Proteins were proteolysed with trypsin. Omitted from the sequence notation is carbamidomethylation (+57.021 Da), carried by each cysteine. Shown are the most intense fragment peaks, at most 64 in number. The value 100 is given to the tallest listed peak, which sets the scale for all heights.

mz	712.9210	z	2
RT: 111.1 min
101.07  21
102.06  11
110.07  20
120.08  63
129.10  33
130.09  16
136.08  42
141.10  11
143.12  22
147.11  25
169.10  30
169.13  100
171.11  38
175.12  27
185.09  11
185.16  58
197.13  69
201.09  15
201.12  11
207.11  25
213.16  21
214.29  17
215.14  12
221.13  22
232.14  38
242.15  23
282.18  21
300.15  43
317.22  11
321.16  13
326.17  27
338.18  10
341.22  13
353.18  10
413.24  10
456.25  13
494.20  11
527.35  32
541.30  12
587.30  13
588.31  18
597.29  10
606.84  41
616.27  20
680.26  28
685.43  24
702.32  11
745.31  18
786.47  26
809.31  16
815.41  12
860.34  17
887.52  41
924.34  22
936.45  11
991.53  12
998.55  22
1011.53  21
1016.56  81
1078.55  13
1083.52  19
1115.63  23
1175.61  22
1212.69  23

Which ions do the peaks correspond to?
1016.56: y10
185.16: a2
887.52: y9
606.84: y12^2
129.10: y1-H2O
527.35: y5
326.17: int. PVE
786.47: y8
147.11: y1
685.43: y7
1212.69: y12
1115.63: y11
998.55: y10-H2O
213.16: b2
130.09: y1-NH3
317.22: y3
102.06: Imm-E

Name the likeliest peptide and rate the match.
LVPVETTGTPIGLK
Estimated confidence: 0.99

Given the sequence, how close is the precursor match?
The theoretical m/z is 712.9216, which gives an error of -0.8 ppm.